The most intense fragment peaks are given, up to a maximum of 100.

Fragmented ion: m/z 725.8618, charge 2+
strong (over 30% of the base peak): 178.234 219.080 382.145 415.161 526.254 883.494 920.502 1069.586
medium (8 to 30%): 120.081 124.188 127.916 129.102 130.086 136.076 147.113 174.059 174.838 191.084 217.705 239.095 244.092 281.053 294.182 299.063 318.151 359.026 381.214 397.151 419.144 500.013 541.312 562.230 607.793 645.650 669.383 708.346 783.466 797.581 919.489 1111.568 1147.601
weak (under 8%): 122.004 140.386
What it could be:
* M[+15.9949]AYWTIQHIGSK, probability 90%
Mods: oxidation on M1
Molecular formula: C66H99N17O18S
Calculated monoisotopic mass: 1449.7075 Da
Bond coverage: 5 of 11
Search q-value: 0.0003
Protein match: RING-type E3 ubiquitin transferase (LOC113492044, A0A7E5VA21)
Position in protein: 183-194
Taxon: Trichoplusia ni
Measured neutral mass: 1449.709 Da
Order not shown by the fragments: M1-A2, T5-Q7, H8-S11
Peak labels: {"129.102": "y1-18", "130.086": "y1-17", "136.076": "Imm-Y", "147.113": "y1", "191.084": "a2", "219.080": "b2", "382.145": "b3", "541.312": "y5", "883.494": "y8", "1069.586": "y9"}

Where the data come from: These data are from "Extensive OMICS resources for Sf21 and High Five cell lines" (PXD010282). Species in the dataset: Spodoptera frugiperda and Trichoplusia ni. Conditions of this sample: strain: High Five; material: cells; extract: tryptic peptides, high pH reversed-phase prefractionated; method: MaxQuant Andromeda peak list, HCD FTMS. Peptides were generated by digestion with trypsin. Fragments with a clear isotope pattern were recalculated as singly charged ions.